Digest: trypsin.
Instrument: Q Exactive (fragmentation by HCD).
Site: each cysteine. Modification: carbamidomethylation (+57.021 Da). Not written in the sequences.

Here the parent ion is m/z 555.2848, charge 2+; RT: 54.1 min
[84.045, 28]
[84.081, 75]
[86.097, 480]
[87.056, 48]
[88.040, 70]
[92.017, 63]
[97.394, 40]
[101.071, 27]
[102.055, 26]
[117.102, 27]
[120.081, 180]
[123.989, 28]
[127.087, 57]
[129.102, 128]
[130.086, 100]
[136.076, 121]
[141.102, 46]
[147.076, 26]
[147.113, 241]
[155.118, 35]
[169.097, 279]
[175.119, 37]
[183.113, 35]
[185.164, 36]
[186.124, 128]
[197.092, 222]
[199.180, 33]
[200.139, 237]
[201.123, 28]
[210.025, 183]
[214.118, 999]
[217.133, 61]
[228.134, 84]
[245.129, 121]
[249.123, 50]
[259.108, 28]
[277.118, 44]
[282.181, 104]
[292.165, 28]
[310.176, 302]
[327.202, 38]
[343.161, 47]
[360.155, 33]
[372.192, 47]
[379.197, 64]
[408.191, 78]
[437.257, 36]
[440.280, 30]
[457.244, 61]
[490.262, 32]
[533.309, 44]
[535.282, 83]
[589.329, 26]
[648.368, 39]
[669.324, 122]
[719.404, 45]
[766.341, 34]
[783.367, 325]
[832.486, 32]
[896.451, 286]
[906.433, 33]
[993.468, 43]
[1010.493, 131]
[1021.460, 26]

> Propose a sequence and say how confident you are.
VNINDPFYK - firm, 99%

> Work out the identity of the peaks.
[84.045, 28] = n/a
[84.081, 75] = imm K-NH3
[86.097, 480] = imm L/I
[87.056, 48] = imm N
[88.040, 70] = imm D
[92.017, 63] = n/a
[97.394, 40] = n/a
[101.071, 27] = n/a
[102.055, 26] = n/a
[117.102, 27] = n/a
[120.081, 180] = imm F
[123.989, 28] = n/a
[127.087, 57] = n/a
[129.102, 128] = y1-H2O
[130.086, 100] = y1-NH3
[136.076, 121] = imm Y
[141.102, 46] = n/a
[147.076, 26] = n/a
[147.113, 241] = y1
[155.118, 35] = n/a
[169.097, 279] = n/a
[175.119, 37] = n/a
[183.113, 35] = n/a
[185.164, 36] = n/a
[186.124, 128] = a2
[197.092, 222] = b2-NH3
[199.180, 33] = n/a
[200.139, 237] = internal NI-CO
[201.123, 28] = n/a
[210.025, 183] = n/a
[214.118, 999] = b2
[217.133, 61] = internal PF-CO
[228.134, 84] = internal NI
[245.129, 121] = internal PF
[249.123, 50] = n/a
[259.108, 28] = n/a
[277.118, 44] = n/a
[282.181, 104] = n/a
[292.165, 28] = y2-H2O
[310.176, 302] = y2
[327.202, 38] = b3
[343.161, 47] = internal IND
[360.155, 33] = internal DPF
[372.192, 47] = n/a
[379.197, 64] = n/a
[408.191, 78] = internal PFY
[437.257, 36] = n/a
[440.280, 30] = n/a
[457.244, 61] = y3
[490.262, 32] = n/a
[533.309, 44] = n/a
[535.282, 83] = n/a
[589.329, 26] = n/a
[648.368, 39] = n/a
[669.324, 122] = y5
[719.404, 45] = n/a
[766.341, 34] = y6-NH3
[783.367, 325] = y6
[832.486, 32] = n/a
[896.451, 286] = y7
[906.433, 33] = n/a
[993.468, 43] = y8-NH3
[1010.493, 131] = y8
[1021.460, 26] = n/a

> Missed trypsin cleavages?
None.

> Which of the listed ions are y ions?
y1, y2, y3, y5, y6, y7 and y8.

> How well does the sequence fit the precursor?
-0.2 ppm, based on a calculated m/z of 555.2849.